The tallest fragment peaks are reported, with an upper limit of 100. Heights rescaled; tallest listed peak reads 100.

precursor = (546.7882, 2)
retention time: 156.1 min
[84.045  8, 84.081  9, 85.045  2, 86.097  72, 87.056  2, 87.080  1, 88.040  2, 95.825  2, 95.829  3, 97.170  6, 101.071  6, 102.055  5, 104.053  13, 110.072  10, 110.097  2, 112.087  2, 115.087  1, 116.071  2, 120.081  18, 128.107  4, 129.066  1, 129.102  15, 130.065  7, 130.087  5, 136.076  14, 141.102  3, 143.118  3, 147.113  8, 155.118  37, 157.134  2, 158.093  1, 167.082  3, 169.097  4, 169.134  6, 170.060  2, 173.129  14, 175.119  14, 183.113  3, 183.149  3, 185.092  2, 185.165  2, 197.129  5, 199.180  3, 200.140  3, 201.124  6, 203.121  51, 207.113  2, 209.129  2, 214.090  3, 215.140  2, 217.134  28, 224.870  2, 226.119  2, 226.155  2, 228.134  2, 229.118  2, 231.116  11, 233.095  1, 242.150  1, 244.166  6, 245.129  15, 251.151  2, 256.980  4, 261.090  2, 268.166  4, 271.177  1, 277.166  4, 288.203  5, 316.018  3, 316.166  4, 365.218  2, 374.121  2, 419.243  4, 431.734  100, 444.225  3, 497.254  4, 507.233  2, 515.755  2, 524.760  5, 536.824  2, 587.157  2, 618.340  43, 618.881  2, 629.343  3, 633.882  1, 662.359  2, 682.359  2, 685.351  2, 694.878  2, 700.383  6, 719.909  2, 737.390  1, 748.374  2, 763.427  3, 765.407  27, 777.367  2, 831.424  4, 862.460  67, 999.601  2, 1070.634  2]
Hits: {"VMPFAQMIR": "99%"}
PTMs: none
Chemical formula: C49H81N13O11S2
Error: -0.1 ppm
Intensity explained: 62%
Bonds covered: 7 of 8
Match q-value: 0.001
Measured neutral mass: 1091.562 Da
Order not fixed by the main ion series: A5-Q6
Matched peaks: imm. Q-NH3 84.045; imm. L/I 86.097; imm. Q 101.071; imm. M 104.053; imm. R-NH3 112.087; imm. F 120.081; y1-NH3 158.093; y1 175.119; a2 203.121; int. PF-CO 217.134; b2 231.116; int. PF 245.129; y2-NH3 271.177; y2 288.203; int. PFA 316.166; y3 419.243; y7(2+) 431.734; int. PFAQ 444.225; y8(2+) 497.254; y5 618.340; y6-NH3 748.374; y6 765.407; y7 862.460

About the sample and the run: In terms of species, the sample is from Drosophila melanogaster. The sample: strain: S2R+; material: cells; genotype: control knockdown (lacZ dsRNA). Digestion enzyme: trypsin. Spectra were acquired by HCD fragmentation; the instrument was Q Exactive Plus.